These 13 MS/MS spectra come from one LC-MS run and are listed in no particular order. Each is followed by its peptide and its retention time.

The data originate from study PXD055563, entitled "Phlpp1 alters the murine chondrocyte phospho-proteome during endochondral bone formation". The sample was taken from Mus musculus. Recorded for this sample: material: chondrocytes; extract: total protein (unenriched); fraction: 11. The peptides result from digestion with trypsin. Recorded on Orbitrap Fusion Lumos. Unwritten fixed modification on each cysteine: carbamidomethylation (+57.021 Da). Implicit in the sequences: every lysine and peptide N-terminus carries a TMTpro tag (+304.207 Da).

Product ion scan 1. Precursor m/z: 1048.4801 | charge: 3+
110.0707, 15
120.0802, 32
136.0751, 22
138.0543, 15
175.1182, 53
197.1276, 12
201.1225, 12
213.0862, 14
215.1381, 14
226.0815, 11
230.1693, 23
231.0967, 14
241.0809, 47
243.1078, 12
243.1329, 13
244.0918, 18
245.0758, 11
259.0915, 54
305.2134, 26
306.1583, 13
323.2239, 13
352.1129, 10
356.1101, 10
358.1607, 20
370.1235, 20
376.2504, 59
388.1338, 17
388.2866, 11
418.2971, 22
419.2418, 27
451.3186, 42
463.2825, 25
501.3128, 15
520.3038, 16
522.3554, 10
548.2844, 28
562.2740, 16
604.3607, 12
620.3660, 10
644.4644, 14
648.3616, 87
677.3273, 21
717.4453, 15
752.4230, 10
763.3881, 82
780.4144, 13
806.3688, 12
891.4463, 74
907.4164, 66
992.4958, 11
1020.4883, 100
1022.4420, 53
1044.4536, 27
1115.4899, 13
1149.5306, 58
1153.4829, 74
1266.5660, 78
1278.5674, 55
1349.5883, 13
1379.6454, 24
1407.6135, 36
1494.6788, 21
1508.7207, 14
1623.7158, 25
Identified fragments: 175.1182: y1 | 306.1583: y2 | 419.2418: y3 | 548.2844: y4 | 677.3273: y5 | 806.3688: y6 | 907.4164: y7 | 1022.4420: y8 | 1153.4829: y9 | 1266.5660: y10 | 1379.6454: y11 | 1494.6788: y12 | 1623.7158: y13 | 376.2504: b1 | 463.2825: b2 | 520.3038: b3 | 648.3616: b4 | 763.3881: b5 | 891.4463: b6 | 1020.4883: b7 | 1149.5306: b8 | 1278.5674: b9 | 1407.6135: b10 | 620.3660: a4 | 992.4958: a7 | 213.0862: TE-H2O internal | 215.1381: EI-CO internal | 231.0967: TE internal | 241.0809: EE-H2O internal | 243.1329: EI internal | 244.0918: QD internal | 245.0758: ED internal | 259.0915: EE internal | 358.1607: IED internal | 370.1235: EEE-H2O internal | 388.1338: EEE internal | 305.2134: whole tag
Best candidate: ASGQDQEEEEIEDILMDTEEELMR, probability 0.99
Recorded at 132.4 min

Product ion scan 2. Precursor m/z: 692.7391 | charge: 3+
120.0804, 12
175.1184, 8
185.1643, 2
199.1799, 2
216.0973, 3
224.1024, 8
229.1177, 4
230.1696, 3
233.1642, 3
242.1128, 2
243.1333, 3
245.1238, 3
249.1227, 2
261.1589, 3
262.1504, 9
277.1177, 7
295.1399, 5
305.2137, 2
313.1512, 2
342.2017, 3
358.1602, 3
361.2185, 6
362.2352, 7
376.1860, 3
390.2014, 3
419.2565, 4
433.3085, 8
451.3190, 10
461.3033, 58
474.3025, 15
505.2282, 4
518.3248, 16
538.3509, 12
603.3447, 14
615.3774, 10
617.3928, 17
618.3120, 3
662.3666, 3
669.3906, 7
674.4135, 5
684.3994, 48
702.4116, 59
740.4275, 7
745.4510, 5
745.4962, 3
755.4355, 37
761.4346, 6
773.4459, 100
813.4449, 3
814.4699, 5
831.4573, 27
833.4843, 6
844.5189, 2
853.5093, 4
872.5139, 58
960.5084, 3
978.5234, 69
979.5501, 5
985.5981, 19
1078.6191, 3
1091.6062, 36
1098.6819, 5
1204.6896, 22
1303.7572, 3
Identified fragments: 175.1184: y1 | 262.1504: y2 | 361.2185: y3 | 474.3025: y4 | 603.3447: y5 | 831.4573: y7 | 978.5234: y8 | 1091.6062: y9 | 1204.6896: y10 | 1303.7572: y11 | 362.2352: b1 | 461.3033: b2 | 615.3774: b4 | 702.4116: b5 | 773.4459: b6 | 872.5139: b7 | 985.5981: b8 | 1098.6819: b9 | 245.1238: y2-NH3 | 813.4449: y7-H2O | 960.5084: y8-H2O | 684.3994: b5-H2O | 755.4355: b6-H2O | 433.3085: a2 | 674.4135: a5 | 745.4510: a6 | 844.5189: a7 | 216.0973: GSA internal | 224.1024: PGS-H2O internal | 229.1177: EV internal | 233.1642: LF-CO internal | 242.1128: PGS internal | 243.1333: EL internal | 249.1227: FE-CO internal | 261.1589: LF internal | 277.1177: FE internal | 313.1512: PGSA internal | 342.2017: VEL internal | 358.1602: EVE internal | 376.1860: FEV internal | 390.2014: LFE internal | 505.2282: FEVE internal | 120.0804: F immonium | 305.2137: whole tag
Best candidate: GVPGSAVLLFEVELVSR, probability 0.98
Further peaks fit a co-eluting peptide: NVVSQFVSSMSASADVLAMSK (4+), giving 451.3190: y1 | 518.3248: b2 | 538.3509: y2 | 617.3928: b3 | 669.3906: y3 | 740.4275: y4 | 853.5093: y5 | 979.5501: b6 | 1078.6191: b7
Recorded at 128.9 min

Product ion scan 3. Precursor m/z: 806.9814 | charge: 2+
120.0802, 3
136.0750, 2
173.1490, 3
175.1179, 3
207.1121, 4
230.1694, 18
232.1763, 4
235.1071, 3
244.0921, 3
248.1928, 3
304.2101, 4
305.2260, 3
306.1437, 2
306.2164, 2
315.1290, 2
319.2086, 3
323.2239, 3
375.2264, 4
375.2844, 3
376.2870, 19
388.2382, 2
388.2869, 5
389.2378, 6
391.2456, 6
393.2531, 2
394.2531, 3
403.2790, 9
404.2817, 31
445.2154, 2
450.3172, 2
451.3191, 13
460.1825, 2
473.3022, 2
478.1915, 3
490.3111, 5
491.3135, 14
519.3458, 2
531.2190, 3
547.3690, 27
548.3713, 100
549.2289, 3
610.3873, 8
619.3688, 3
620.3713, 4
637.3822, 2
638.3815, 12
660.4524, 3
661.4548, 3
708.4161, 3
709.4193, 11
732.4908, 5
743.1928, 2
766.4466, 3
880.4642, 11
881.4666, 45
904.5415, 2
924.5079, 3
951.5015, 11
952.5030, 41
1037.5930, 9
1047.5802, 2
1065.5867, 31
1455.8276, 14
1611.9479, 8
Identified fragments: 451.3191: y1 | 548.3713: y2 | 661.4548: y3 | 732.4908: y4 | 904.5415: y6 | 404.2817: b1 | 491.3135: b2 | 638.3815: b3 | 709.4193: b4 | 766.4466: b5 | 881.4666: b6 | 952.5030: b7 | 1065.5867: b8 | 473.3022: b2-H2O | 620.3713: b3-H2O | 1047.5802: b8-H2O | 376.2870: a1 | 610.3873: a3 | 924.5079: a7 | 1037.5930: a8 | 207.1121: SF-CO internal | 235.1071: SF internal | 244.0921: AGD internal | 306.1437: SFA internal | 315.1290: AGDA internal | 120.0802: F immonium
Best candidate: VSFAGDAIPK, probability 0.99
Recorded at 84.5 min

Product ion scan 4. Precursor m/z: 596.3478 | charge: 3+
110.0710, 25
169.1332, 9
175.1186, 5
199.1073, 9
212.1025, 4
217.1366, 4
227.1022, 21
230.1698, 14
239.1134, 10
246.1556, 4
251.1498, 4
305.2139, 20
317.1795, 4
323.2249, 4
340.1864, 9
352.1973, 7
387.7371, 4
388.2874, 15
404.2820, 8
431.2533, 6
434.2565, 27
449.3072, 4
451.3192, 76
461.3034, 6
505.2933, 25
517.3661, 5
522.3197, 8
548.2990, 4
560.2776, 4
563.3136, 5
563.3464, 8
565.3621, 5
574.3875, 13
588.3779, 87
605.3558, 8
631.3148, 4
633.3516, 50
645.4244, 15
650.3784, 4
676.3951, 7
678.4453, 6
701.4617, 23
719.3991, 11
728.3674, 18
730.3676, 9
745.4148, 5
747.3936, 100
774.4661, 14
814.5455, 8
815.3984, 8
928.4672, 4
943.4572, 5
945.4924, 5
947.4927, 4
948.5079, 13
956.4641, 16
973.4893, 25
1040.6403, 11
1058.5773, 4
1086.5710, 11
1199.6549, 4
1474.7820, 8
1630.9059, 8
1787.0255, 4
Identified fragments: 451.3192: y1 | 588.3779: y2 | 701.4617: y3 | 814.5455: y4 | 1040.6403: y6 | 434.2565: b1 | 505.2933: b2 | 633.3516: b3 | 747.3936: b4 | 973.4893: b6 | 1086.5710: b7 | 1199.6549: b8 | 730.3676: b4-NH3 | 956.4641: b6-NH3 | 605.3558: a3 | 719.3991: a4 | 945.4924: a6 | 1058.5773: a7 | 1787.0255: precursor | 199.1073: PE-CO internal | 212.1025: NP internal | 227.1022: PE internal | 251.1498: LH internal | 340.1864: PEL internal | 110.0710: H immonium | 305.2139: whole tag
Best candidate: EAQNPELLHK, probability 0.99
Further peaks fit a co-eluting peptide: VLGAEAGASPAQGEAR (3+), giving 175.1186: y1 | 246.1556: y2 | 517.3661: b2 | 560.2776: y5 | 574.3875: b3 | 631.3148: y6 | 645.4244: b4 | 728.3674: y7 | 774.4661: b5 | 815.3984: y8 | 943.4572: y10
Recorded at 57.2 min

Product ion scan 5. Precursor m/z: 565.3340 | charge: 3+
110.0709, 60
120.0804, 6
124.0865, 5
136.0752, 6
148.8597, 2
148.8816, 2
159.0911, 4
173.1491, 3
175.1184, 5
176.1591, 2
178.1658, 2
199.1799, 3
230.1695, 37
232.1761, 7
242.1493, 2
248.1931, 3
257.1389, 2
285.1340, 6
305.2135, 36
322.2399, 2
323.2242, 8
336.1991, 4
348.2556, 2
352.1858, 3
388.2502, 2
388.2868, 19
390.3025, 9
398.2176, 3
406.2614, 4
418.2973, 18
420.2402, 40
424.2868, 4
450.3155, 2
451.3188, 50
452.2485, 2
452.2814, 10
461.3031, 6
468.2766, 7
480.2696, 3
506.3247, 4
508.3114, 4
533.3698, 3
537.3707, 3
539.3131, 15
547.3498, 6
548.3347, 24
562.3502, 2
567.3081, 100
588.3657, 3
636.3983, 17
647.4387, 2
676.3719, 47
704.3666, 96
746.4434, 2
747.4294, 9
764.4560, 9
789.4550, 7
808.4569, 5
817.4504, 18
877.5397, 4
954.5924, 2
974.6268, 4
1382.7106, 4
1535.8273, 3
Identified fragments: 451.3188: y1 | 636.3983: y3 | 764.4560: y4 | 877.5397: y5 | 420.2402: b1 | 567.3081: b2 | 704.3666: b3 | 817.4504: b4 | 547.3498: y2-H2O | 548.3347: y2-NH3 | 746.4434: y4-H2O | 747.4294: y4-NH3 | 539.3131: a2 | 676.3719: a3 | 789.4550: a4 | 242.1493: IQ internal | 257.1389: FH-CO internal | 285.1340: FH internal | 398.2176: FHL internal | 110.0709: H immonium | 120.0804: F immonium | 305.2135: whole tag
Best candidate: DFHLIQANK, probability 0.99
Recorded at 73.4 min

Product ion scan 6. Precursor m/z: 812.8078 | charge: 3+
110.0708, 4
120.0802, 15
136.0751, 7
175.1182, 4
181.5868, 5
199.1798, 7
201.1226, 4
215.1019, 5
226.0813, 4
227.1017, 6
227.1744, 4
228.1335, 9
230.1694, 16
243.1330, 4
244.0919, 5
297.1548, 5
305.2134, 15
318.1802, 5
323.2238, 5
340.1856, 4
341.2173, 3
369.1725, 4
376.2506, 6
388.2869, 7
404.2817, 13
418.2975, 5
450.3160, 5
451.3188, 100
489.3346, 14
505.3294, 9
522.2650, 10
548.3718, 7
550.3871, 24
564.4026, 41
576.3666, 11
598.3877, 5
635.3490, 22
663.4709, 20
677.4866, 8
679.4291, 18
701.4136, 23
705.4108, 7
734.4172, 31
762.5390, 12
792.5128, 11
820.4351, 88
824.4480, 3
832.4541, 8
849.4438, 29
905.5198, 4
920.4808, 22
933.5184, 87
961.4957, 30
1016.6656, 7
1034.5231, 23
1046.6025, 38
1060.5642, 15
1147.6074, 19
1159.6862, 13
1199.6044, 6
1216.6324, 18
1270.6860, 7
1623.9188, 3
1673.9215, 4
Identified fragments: 451.3188: y1 | 564.4026: y2 | 679.4291: y3 | 792.5128: y4 | 404.2817: b1 | 505.3294: b2 | 576.3666: b3 | 705.4108: b4 | 820.4351: b5 | 933.5184: b6 | 1046.6025: b7 | 1159.6862: b8 | 1147.6074: y7-NH3 | 548.3718: a3 | 905.5198: a6 | 199.1798: LI-CO internal | 226.0813: EN-H2O internal | 227.1744: LI internal | 243.1330: IE internal | 244.0919: EN internal | 305.2134: whole tag
Best candidate: VTAEDLILIENELDIK, probability 0.99
Further peaks fit a co-eluting peptide: GCIVDANLSVLNLVIVK (3+), giving 522.2650: b2 | 550.3871: y2 | 635.3490: b3 | 663.4709: y3 | 734.4172: b4 | 762.5390: y4 | 849.4438: b5 | 920.4808: b6 | 1034.5231: b7 | 1673.9215: b13
Recorded at 127.2 min

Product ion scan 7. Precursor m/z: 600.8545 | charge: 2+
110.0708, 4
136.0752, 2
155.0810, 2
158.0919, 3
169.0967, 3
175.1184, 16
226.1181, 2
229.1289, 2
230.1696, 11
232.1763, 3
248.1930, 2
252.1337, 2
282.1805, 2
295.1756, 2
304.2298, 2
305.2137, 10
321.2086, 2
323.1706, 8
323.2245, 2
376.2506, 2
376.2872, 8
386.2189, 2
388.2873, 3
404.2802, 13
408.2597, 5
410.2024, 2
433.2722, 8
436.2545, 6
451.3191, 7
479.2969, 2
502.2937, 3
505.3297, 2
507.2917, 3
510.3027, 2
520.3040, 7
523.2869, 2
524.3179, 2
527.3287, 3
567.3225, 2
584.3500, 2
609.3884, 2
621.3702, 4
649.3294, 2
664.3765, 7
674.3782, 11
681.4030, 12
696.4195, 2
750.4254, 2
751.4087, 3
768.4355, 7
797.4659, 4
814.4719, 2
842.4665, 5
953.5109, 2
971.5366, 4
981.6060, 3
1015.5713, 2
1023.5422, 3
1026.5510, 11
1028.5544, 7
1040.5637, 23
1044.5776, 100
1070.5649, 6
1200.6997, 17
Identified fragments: 175.1184: y1 | 527.3287: y5 | 584.3500: y6 | 681.4030: y7 | 768.4355: y8 | 433.2722: b1 | 520.3040: b2 | 674.3782: b4 | 842.4665: b6 | 158.0919: y1-NH3 | 229.1289: y2-NH3 | 510.3027: y5-NH3 | 567.3225: y6-NH3 | 664.3765: y7-NH3 | 750.4254: y8-H2O | 751.4087: y8-NH3 | 502.2937: b2-H2O | 814.4719: a6 | 1200.6997: precursor | 226.1181: GPA internal | 252.1337: PGP internal | 282.1805: PAL internal | 323.1706: PGPA internal | 436.2545: PGPAL internal | 507.2917: PGPALA internal | 305.2137: whole tag
Best candidate: QSPGPALAR, probability 0.99
Recorded at 42.0 min

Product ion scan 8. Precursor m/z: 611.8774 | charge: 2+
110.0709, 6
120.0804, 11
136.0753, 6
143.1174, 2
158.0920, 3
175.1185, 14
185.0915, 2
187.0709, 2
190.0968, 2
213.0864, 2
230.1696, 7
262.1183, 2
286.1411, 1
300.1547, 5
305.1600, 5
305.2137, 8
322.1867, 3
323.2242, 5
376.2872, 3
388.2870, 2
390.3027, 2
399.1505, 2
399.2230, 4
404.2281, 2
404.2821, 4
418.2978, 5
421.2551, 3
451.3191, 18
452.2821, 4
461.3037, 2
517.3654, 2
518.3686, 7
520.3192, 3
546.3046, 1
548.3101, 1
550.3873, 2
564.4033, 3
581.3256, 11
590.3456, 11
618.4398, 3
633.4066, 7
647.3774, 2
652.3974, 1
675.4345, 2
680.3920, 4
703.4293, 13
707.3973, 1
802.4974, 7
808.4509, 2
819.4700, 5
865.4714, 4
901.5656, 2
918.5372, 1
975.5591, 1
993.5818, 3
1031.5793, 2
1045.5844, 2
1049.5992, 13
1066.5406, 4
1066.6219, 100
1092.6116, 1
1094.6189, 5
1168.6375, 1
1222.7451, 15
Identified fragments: 175.1185: y1 | 322.1867: y2 | 421.2551: y3 | 520.3192: y4 | 633.4066: y5 | 819.4700: y7 | 404.2821: b1 | 461.3037: b2 | 590.3456: b3 | 703.4293: b4 | 802.4974: b5 | 901.5656: b6 | 158.0920: y1-NH3 | 305.1600: y2-NH3 | 404.2281: y3-NH3 | 376.2872: a1 | 675.4345: a4 | 1222.7451: precursor | 300.1547: GEI internal | 399.2230: GEIV internal | 120.0804: F immonium | 305.2137: whole tag
Best candidate: VGEIVVFR, probability 0.99
Recorded at 91.1 min

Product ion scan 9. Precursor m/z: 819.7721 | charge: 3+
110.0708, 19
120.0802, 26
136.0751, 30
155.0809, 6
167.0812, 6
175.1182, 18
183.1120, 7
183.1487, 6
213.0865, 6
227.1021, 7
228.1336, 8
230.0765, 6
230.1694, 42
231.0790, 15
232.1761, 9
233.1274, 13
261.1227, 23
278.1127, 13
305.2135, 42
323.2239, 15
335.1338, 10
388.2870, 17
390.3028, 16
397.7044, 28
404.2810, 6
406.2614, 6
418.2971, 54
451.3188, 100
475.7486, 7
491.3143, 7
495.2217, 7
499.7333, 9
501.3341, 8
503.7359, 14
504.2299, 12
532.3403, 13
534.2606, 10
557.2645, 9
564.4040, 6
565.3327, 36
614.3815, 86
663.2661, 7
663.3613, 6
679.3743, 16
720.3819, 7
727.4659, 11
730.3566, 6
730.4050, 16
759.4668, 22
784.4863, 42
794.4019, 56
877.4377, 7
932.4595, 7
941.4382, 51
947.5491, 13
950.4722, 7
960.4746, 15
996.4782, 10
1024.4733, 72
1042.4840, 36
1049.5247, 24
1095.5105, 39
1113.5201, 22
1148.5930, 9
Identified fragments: 451.3188: y1 | 614.3815: y2 | 727.4659: y3 | 784.4863: y4 | 947.5491: y5 | 418.2971: b1 | 565.3327: b2 | 679.3743: b3 | 794.4019: b4 | 941.4382: b5 | 1042.4840: b6 | 1113.5201: b7 | 501.3341: b2-CH4SO | 730.4050: b4-CH4SO | 877.4377: b5-CH4SO | 1024.4733: b6-H2O | 1049.5247: b7-CH4SO | 1095.5105: b7-H2O | 1148.5930: b8-CH4SO | 390.3028: a1 | 228.1336: LN internal | 230.0765: ND internal | 278.1127: NY internal | 335.1338: NYG internal | 136.0751: Y immonium | 305.2135: whole tag
Best candidate: LM[Oxidation]NDM[Oxidation]TAVALNYGIYK, probability 0.99
Recorded at 95.2 min

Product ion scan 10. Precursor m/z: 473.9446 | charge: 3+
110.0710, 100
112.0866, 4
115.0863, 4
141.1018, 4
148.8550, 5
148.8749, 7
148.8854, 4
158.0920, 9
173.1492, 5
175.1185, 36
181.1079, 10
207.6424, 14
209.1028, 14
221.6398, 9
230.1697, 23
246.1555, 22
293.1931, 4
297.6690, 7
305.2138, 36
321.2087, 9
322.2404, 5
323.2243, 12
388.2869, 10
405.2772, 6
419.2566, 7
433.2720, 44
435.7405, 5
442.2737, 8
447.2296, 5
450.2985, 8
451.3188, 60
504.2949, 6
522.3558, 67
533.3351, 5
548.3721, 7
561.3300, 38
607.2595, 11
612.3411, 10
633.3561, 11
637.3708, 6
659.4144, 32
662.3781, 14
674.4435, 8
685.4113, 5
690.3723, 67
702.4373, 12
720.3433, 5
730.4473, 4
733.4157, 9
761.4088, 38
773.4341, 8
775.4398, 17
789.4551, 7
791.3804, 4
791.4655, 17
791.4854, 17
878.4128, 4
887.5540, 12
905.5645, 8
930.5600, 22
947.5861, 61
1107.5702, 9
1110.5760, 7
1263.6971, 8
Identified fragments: 451.3188: y1 | 522.3558: y2 | 659.4144: y3 | 730.4473: y4 | 433.2720: b1 | 561.3300: b2 | 690.3723: b3 | 761.4088: b4 | 405.2772: a1 | 533.3351: a2 | 662.3781: a3 | 733.4157: a4 | 181.1079: AH-CO internal | 209.1028: AH internal | 110.0710: H immonium | 305.2138: whole tag
Best candidate: QQEAHAK, probability 0.99
Recorded at 23.8 min

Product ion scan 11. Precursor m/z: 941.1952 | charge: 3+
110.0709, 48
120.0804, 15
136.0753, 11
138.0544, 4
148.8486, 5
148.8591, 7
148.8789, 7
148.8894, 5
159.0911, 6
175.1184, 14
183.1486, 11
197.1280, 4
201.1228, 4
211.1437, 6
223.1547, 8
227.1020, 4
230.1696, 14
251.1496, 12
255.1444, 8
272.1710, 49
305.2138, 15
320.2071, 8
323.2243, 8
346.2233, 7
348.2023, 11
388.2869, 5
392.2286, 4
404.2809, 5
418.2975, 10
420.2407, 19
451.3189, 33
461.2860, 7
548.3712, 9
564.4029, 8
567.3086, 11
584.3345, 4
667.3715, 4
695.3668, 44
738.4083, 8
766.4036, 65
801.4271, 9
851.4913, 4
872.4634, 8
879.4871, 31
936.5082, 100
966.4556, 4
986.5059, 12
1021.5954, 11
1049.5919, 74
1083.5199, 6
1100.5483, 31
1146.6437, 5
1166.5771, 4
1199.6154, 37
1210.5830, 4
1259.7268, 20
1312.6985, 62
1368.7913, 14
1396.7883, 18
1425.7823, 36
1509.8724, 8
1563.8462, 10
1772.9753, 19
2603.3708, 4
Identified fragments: 175.1184: y1 | 272.1710: y2 | 801.4271: y7 | 872.4634: y8 | 986.5059: y9 | 1100.5483: y10 | 1199.6154: y11 | 1312.6985: y12 | 1425.7823: y13 | 1772.9753: y16 | 420.2407: b1 | 567.3086: b2 | 695.3668: b3 | 766.4036: b4 | 879.4871: b5 | 936.5082: b6 | 1049.5919: b7 | 1146.6437: b8 | 1259.7268: b9 | 1396.7883: b10 | 1509.8724: b11 | 255.1444: y2-NH3 | 1083.5199: y10-NH3 | 667.3715: a3 | 738.4083: a4 | 851.4913: a5 | 1021.5954: a7 | 1368.7913: a10 | 183.1486: LP-CO internal | 211.1437: LP internal | 223.1547: LH-CO internal | 227.1020: EP internal | 251.1496: LH internal | 348.2023: PLH internal | 461.2860: LPLH internal | 110.0709: H immonium | 120.0804: F immonium | 305.2138: whole tag
Best candidate: DFQALGLPLHLLVNNAGVMLEPR, probability 0.99
Recorded at 127.6 min

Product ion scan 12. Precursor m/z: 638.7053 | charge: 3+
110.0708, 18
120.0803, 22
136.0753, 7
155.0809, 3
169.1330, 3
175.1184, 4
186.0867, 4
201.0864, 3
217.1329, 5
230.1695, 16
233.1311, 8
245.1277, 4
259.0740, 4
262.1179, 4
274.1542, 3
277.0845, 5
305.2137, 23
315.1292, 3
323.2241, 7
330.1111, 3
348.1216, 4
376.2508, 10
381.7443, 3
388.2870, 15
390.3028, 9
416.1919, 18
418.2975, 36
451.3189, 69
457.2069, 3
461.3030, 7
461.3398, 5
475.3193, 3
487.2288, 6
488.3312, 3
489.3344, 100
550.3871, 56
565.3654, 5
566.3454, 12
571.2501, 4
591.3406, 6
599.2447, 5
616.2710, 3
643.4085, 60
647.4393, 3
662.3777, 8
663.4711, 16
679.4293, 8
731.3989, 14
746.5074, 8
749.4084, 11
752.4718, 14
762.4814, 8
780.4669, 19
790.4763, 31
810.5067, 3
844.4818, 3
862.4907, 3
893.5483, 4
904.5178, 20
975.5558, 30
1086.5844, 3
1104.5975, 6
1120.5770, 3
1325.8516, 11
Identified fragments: 451.3189: y1 | 550.3871: y2 | 663.4711: y3 | 810.5067: y4 | 418.2975: b1 | 489.3344: b2 | 643.4085: b4 | 790.4763: b5 | 904.5178: b6 | 975.5558: b7 | 1104.5975: b8 | 746.5074: y4-CH4SO | 1086.5844: b8-H2O | 390.3028: a1 | 461.3398: a2 | 762.4814: a5 | 155.0809: PG internal | 186.0867: NA internal | 201.0864: AE internal | 259.0740: EM[Oxidation]-H2O internal | 262.1179: FN internal | 277.0845: EM[Oxidation] internal | 315.1292: NAE internal | 330.1111: AEM[Oxidation]-H2O internal | 348.1216: AEM[Oxidation] internal | 416.1919: PGFN internal | 487.2288: PGFNA internal | 616.2710: PGFNAE internal | 120.0803: F immonium | 305.2137: whole tag
Best candidate: LAPGFNAEM[Oxidation]IVK, probability 0.99
Recorded at 94.9 min

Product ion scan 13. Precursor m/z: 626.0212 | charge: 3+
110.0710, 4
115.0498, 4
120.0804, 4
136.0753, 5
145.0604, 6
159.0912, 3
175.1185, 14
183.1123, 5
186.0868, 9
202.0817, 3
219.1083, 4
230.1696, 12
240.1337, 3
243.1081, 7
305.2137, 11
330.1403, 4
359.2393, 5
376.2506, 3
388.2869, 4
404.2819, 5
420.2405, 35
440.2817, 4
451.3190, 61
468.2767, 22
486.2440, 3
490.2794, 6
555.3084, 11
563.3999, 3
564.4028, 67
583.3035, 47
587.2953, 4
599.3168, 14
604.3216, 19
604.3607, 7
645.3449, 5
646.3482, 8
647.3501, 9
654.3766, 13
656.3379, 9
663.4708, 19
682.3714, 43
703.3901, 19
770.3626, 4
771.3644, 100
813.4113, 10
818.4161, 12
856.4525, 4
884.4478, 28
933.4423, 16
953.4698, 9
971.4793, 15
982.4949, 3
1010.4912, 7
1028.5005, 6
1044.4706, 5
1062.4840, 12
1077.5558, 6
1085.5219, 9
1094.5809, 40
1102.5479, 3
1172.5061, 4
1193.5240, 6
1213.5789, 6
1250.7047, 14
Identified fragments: 451.3190: y1 | 564.4028: y2 | 663.4708: y3 | 468.2767: b1 | 599.3168: b2 | 656.3379: b3 | 771.3644: b4 | 884.4478: b5 | 971.4793: b6 | 1028.5005: b7 | 1085.5219: b8 | 1213.5789: b9 | 953.4698: b6-H2O | 1010.4912: b7-H2O | 440.2817: a1 | 856.4525: a5 | 115.0498: GG internal | 145.0604: SG internal | 186.0868: GQ internal | 202.0817: SGG internal | 243.1081: GGQ internal | 330.1403: SGGQ internal | 136.0753: Y immonium | 305.2137: whole tag
Best candidate: YMGDLSGGQVLK, probability 0.99
Further peaks fit a co-eluting peptide: DYVMEDDVNMAIR (3+), giving 175.1185: y1 | 359.2393: y3 | 490.2794: y4 | 583.3035: b2 | 604.3216: y5 | 682.3714: b3 | 703.3901: y6 | 813.4113: b4 | 818.4161: y7 | 933.4423: y8 | 1062.4840: y9 | 1172.5061: b7 | 1193.5240: y10
Recorded at 85.8 min